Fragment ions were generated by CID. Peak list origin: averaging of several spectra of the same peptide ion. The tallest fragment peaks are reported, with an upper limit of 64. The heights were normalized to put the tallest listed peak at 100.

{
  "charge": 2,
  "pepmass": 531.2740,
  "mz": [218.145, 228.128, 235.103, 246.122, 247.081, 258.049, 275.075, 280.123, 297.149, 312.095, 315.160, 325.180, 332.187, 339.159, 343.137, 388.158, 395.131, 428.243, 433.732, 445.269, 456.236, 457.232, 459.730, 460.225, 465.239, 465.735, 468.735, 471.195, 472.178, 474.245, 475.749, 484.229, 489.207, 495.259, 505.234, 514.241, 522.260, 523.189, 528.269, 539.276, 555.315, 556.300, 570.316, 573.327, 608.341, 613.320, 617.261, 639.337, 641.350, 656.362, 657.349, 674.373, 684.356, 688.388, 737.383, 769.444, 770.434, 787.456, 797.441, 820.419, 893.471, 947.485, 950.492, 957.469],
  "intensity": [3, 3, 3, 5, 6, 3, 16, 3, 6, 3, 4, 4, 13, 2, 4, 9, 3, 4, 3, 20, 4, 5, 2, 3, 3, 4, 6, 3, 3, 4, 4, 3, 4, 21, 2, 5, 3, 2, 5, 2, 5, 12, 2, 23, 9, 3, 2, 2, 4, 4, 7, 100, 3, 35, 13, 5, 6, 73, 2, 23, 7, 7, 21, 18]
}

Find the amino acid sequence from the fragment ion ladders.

For the precursor at m/z 531.2740 in charge state 2+, the neutral mass is 1060.533 Da.

y ladder, starting at 19.018 for water plus a proton, read from the C-terminus:
y2 218.145: +199.127 = maybe A + K; order not shown
y3 332.187: +114.042 = N
y4 445.269: +113.082 = L/I
y5 573.327: +128.058 = Q
y6 674.373: +101.046 = T
y7 787.456: +113.083 = L/I
y ion 947.485: +160.029 = maybe C + G; order not shown
Taking the last y ion from MH+ leaves 114.06 = N

b ladder, starting at 1.007 for a proton, read from the N-terminus:
b ion 275.075: +274.068 = an unassigned stretch
b ion 388.158: +113.083 = L/I
b ion 489.207: +101.049 = T
b ion 617.261: +128.054 = Q

These singly charged ions give only part of the sequence: N[160.029 Da]LTQLN[199.127 Da]. L = Leu or Ile.

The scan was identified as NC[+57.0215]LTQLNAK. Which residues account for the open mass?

160.029: C[+57.0215], 160.031 by calculation
199.127: AK, 199.132 by calculation
Peptide mass: 1060.534 Da (calculated).

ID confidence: 99%
Annotated peaks:
218.15: y_2
228.13: int(LN)
247.08: a_2
258.05: b_2-NH3
275.08: b_2
315.16: y_3-NH3
332.19: y_3
388.16: b_3
428.24: y_4-NH3
445.27: y_4
457.23: int(TQLN)
465.24: y_8-H2O^2+
465.74: y_8-NH3^2+
471.20: b_4-H2O
472.18: b_4-NH3
474.25: y_8^2+
489.21: b_4
522.26: prec-H2O^2+
556.30: y_5-NH3
573.33: y_5
617.26: b_5
656.36: y_6-H2O
657.35: y_6-NH3
674.37: y_6
769.44: y_7-H2O
770.43: y_7-NH3
787.46: y_7
947.49: y_8